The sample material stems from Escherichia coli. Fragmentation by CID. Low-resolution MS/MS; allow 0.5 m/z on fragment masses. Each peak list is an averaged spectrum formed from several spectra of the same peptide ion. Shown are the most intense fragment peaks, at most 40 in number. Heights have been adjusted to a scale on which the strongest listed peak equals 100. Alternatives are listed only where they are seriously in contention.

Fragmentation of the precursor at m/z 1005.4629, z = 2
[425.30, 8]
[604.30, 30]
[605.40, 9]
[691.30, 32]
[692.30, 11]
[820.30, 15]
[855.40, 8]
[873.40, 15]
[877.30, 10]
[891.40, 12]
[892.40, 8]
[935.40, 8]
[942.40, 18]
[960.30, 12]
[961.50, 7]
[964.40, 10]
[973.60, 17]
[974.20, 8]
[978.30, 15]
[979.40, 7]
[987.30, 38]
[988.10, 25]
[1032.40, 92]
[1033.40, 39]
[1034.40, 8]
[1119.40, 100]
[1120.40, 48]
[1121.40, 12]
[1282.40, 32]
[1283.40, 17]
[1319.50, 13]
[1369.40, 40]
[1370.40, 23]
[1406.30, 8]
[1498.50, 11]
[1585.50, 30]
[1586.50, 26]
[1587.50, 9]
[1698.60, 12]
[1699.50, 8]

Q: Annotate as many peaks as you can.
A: 604.30 y6, 691.30 y7 +S, 820.30 y8 +E, 935.40 y9 +D, 1032.40 y10 +P, 1119.40 y11 +S, 1282.40 y12 +Y, 1369.40 y13 +S, 1498.50 y14 +E, 1585.50 y15 +S, 1698.60 y16 +I, 425.30 b4, 891.40 b8, 978.30 b9 +S, 1319.50 b12 +PDE, 1406.30 b13 +S, 873.40 b8-H2O, 960.30 b9-H2O, 605.40 y6 M+1, 692.30 y7 M+1, 892.40 b8 M+1, 979.40 b9 M+1, 1033.40 y10 M+1, 1120.40 y11 M+1, 1283.40 y12 M+1, 1370.40 y13 M+1, 1586.50 y15 M+1, 1699.50 y16 M+1

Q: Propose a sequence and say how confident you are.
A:
1. TPIISESYSPDESPSSDAK (prob. 99%)

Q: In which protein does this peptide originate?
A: Signal transduction histidine-protein kinase BarA (barA, P0AEC5), residues 133 to 151.

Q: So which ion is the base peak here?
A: That peak, m/z 1119.40, is y11: the last 11 residues (SPDESPSSDAK), charge 1+.

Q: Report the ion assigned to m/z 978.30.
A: m/z 978.30 corresponds to b9, i.e. the first 9 residues (TPIISESYS), charge 1+.

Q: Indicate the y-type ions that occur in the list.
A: y6, y7, y8, y9, y10, y11, y12, y13, y14, y15 and y16.